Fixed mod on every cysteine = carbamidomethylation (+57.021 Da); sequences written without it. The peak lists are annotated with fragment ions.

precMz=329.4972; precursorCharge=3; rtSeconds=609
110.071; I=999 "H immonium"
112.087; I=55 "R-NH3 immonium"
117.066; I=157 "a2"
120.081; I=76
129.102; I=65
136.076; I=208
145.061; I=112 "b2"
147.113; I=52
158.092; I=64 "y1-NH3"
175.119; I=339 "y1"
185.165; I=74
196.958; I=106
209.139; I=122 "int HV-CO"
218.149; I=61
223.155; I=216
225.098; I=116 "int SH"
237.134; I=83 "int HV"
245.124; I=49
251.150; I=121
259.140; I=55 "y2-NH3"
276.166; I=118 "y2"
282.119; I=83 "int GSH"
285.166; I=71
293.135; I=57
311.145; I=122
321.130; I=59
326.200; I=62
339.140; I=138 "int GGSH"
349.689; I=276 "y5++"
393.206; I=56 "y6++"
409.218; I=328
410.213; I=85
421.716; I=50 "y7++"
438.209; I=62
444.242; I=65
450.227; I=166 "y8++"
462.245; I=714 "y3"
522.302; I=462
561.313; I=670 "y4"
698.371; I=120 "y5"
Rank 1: SGGSHVWTR
Confidence: almost certain, 99%
Calculated monoisotopic mass: 985.4730 Da | Precursor error: -3.2 ppm | Matched intensity: 65% | Cleavages seen: 8 of 8 | Protein's organism: Homo sapiens | Residues whose order the peaks leave open: none

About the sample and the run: The sample originates from Homo sapiens. The sample: strain: HEK293; material: cells; extract: total proteome; method: SILAC labelling; fraction: 02. For digestion, trypsin was used. MS/MS fragmentation: HCD.